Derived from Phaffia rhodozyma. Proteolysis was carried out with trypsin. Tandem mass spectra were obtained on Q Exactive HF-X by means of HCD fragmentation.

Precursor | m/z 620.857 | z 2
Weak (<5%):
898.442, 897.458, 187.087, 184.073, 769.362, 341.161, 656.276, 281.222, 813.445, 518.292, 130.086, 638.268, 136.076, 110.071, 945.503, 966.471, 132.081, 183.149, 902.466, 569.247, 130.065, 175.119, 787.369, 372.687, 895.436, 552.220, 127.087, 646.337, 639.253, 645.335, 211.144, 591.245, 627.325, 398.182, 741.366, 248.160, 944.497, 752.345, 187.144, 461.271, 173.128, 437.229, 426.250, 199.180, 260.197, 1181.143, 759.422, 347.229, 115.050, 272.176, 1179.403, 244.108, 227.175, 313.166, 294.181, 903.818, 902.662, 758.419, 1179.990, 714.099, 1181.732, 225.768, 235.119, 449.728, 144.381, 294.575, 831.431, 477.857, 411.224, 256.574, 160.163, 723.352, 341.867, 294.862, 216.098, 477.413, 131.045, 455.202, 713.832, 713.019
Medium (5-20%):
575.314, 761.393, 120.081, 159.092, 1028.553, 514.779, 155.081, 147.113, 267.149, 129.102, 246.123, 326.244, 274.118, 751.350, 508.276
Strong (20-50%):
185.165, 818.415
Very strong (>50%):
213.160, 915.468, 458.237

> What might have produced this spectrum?
#1 VLLPGWGGNSIK	99%

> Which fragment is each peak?
b_2 = 213.160, y_9 = 915.468, y_9 2+ = 458.237, a_2 = 185.165, y_8 = 818.415, y_6 = 575.314, y_7 = 761.393, imm(W) = 159.092, y_10 = 1028.553, y_10 2+ = 514.779, PG internal = 155.081, y_1 = 147.113, y_1-H2O = 129.102, b_3 = 326.244, y_9-NH3 = 898.442, y_9-H2O = 897.458, PGW internal = 341.161, y_5 = 518.292, y_1-NH3 = 130.086, LP-CO internal = 183.149, PGWGGN internal = 569.247, y_7-NH3 2+ = 372.687, PG-CO internal = 127.087, LP internal = 211.144, PGWG internal = 398.182, y_4 = 461.271, LL-CO internal = 199.180, y_2 = 260.197, y_3 = 347.229, GG internal = 115.050, GW internal = 244.108, LL internal = 227.175, y_9-NH3 2+ = 449.728, PGWGG internal = 455.202

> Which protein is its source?
Hsp10-like protein (A0A0F7SR70), residues 74 to 85.

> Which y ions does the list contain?
y1, y2, y3, y4, y5, y6, y7, y8, y9 and y10.

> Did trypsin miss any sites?
None.

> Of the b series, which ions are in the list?
b2 and b3.